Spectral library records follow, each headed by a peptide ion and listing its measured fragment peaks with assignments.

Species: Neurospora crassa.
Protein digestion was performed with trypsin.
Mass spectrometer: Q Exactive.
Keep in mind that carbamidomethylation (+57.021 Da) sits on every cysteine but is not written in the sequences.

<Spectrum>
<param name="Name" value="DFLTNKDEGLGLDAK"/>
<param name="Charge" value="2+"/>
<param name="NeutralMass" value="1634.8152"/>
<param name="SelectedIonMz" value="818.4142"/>
<mz_values>105.0660 110.0720 120.0810 129.1020 130.0860 136.0760 147.1130 171.1120 175.1190 181.0610 200.1390 204.1340 215.1380 216.0980 218.1500 225.0980 235.1070 235.1430 263.1020 263.1380 283.1400 327.1650 333.1760 361.1990 376.1850 426.1640 442.2730 503.2810 570.3740 587.3100 673.3830 742.4120 750.3680 810.3910 870.4710 917.4540 999.5220 1045.5410 1159.5730 1260.6160</mz_values>
<intensity_values>391 355 423 734 240 399 442 148 365 220 146 184 150 878 693 159 1000 389 930 341 155 84 326 111 212 148 205 199 273 156 161 161 149 87 157 294 251 149 158 148</intensity_values>
<annotation>"" "" "immonium F" "y1-H2O" "y1-NH3" "" "y1" "int(GL)" "" "" "y2-H2O" "" "int(LT)" "int(TN)" "y2" "" "a2" "" "b2" "" "" "" "y3" "" "b3" "" "" "y5" "" "" "y7" "" "" "" "" "y9" "" "y10" "" ""</annotation>
</Spectrum>
P(correct): 99%